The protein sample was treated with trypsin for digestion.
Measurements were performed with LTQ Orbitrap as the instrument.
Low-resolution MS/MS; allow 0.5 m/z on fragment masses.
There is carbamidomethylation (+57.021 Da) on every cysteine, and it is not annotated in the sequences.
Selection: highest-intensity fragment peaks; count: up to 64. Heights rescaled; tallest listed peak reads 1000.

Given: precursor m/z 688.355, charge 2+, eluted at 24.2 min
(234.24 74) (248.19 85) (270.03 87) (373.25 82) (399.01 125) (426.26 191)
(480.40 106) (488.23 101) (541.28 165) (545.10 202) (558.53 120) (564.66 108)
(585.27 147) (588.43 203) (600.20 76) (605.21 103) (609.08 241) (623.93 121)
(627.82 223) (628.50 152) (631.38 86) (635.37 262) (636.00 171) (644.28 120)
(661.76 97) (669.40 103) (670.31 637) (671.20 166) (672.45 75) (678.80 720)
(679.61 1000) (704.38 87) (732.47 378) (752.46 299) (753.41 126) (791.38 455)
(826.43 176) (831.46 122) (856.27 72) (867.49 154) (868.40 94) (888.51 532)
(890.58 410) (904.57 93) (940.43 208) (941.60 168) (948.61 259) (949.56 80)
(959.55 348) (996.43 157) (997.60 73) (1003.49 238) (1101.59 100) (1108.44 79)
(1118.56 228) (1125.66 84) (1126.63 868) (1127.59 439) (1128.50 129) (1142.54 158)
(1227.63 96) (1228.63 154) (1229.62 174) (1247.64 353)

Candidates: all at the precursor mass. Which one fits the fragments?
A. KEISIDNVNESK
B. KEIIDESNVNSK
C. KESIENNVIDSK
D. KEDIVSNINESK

Best fit: D

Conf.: 99%
Peak annotations:
| m/z | ion |
|---|---|
| 234.24 | y2 |
| 704.38 | y6 |
| 791.38 | y7 |
| 890.58 | y8 |
| 1003.49 | y9 |
| 1118.56 | y10 |
| 1247.64 | y11 |
| 373.25 | b3 |
| 585.27 | b5 |
| 672.45 | b6 |
| 1142.54 | b10 |
| 1229.62 | b11 |
| 1101.59 | y10-NH3 |
| 996.43 | b9-NH3 |
| 679.61 | p-H2O^2 |
| 997.60 | b9-NH3 iso1 |